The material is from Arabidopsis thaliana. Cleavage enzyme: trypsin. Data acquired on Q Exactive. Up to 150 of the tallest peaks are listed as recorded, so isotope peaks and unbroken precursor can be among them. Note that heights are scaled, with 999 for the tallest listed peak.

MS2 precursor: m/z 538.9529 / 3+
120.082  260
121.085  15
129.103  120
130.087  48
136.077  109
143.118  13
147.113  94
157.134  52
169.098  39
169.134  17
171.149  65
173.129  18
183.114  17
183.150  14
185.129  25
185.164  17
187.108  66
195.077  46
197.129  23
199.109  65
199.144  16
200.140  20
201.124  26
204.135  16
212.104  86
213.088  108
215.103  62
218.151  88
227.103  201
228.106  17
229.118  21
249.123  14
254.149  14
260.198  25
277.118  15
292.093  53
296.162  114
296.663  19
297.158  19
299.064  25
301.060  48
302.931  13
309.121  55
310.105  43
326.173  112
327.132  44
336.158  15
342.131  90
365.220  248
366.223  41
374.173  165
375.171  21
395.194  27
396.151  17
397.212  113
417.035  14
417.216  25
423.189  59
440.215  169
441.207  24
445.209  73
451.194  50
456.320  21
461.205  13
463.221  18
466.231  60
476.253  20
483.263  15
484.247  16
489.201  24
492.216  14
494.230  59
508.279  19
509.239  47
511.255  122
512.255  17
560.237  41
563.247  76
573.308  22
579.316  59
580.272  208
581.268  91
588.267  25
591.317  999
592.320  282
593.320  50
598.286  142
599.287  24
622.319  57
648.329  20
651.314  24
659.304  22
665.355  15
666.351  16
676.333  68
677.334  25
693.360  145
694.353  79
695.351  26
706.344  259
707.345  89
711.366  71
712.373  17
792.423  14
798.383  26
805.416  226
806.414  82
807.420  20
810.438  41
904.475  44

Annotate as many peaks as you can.
* 591.317 = y5
* 592.320 = y5 iso1
* 120.082 = immonium F
* 706.344 = y6
* 365.220 = y3
* 805.416 = y7
* 580.272 = b6-H2O
* 227.103 = int(PE)
* 440.215 = b4
* 374.173 = int(PEF)
* 693.360 = b7-H2O
* 598.286 = b6
* 511.255 = b5
* 129.103 = y1-H2O
* 296.162 = y5^2
* 397.212 = int(PDLA)
* 326.173 = int(PDL)
* 213.088 = int(PD)
* 147.113 = y1
* 342.131 = int(DPE)
* 707.345 = y6 iso1
* 218.151 = y2
* 212.104 = b2
* 806.414 = y7 iso1
* 445.209 = int(PEFA)
* 711.366 = b7
* 187.108 = int(VD-CO)
* 171.149 = int(VV-CO)
* 199.109 = int(PE-CO)
* 215.103 = int(VD)
* 423.189 = b4-NH3
* 494.230 = b5-NH3
* 579.316 = y11-H2O^2
* 309.121 = b3-H2O
* 157.134 = int(LA-CO)
* 593.320 = y5 iso2
* 130.087 = y1-NH3
* 195.077 = b2-NH3
* 904.475 = y8
* 327.132 = b3
* 310.105 = b3-NH3
* 366.223 = y3 iso1
* 810.438 = b8
* 201.124 = y2-NH3
* 185.129 = int(LA)
* 489.201 = int(DPEF)
* 599.287 = b6 iso1
* 573.308 = y5-H2O
* 229.118 = int(DL)
* 476.253 = y4-H2O
* 807.420 = y7 iso2
* 200.140 = y2-H2O
* 296.663 = y5^2 iso1
* 712.373 = b7 iso1
* 228.106 = int(PE) iso1
* 183.114 = y3^2
* 512.255 = b5 iso1
* 199.144 = int(VV)
* 121.085 = immonium F iso1
* 277.118 = int(EF)
* 792.423 = b8-H2O
* 249.123 = int(EF-CO)

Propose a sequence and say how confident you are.
#1 NPDLASLVVDPEFAK 99%

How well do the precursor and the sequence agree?
Computed m/z 538.9506, giving +4.2 ppm error.